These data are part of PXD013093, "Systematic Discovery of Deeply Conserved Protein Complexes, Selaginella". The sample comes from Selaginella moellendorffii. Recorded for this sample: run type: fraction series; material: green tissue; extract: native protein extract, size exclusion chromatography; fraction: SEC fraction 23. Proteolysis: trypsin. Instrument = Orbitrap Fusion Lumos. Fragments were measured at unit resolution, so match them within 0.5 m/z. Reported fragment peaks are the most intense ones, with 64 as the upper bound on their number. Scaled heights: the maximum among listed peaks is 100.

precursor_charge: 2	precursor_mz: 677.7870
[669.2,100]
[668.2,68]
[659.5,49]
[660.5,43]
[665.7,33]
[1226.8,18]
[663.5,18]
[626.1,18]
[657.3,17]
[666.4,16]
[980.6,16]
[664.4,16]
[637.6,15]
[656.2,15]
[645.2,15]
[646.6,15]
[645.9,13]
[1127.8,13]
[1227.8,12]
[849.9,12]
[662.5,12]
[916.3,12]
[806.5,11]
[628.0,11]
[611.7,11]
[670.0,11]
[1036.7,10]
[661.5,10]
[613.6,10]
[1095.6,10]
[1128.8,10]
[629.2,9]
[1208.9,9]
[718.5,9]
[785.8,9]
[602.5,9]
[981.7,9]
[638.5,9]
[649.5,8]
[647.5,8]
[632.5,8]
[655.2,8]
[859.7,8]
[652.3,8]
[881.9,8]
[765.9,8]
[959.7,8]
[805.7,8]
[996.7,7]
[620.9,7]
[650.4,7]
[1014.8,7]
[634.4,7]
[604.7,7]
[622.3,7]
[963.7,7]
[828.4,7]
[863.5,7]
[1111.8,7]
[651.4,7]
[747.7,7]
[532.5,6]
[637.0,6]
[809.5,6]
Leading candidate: KDDDEDFDVEK
Confidence: 0.98
Modified residues: none; Elemental formula: C56H83N13O26; Calculated mass: 1353.5572 Da; Explained intensity: 23%; Measured neutral mass: 1353.559 Da; Order taken from the database: D4-D6, F7-D8, V9-K11
Fragment matches:
m/z 669.2: parent-H2O²⁺
m/z 1226.8: y10
m/z 980.6: b8
m/z 637.6: y5
m/z 1227.8: y10 isotope
m/z 718.5: b6
m/z 981.7: b8 isotope
m/z 996.7: y8
m/z 963.7: b8-NH3
m/z 863.5: y7-H2O
m/z 1111.8: y9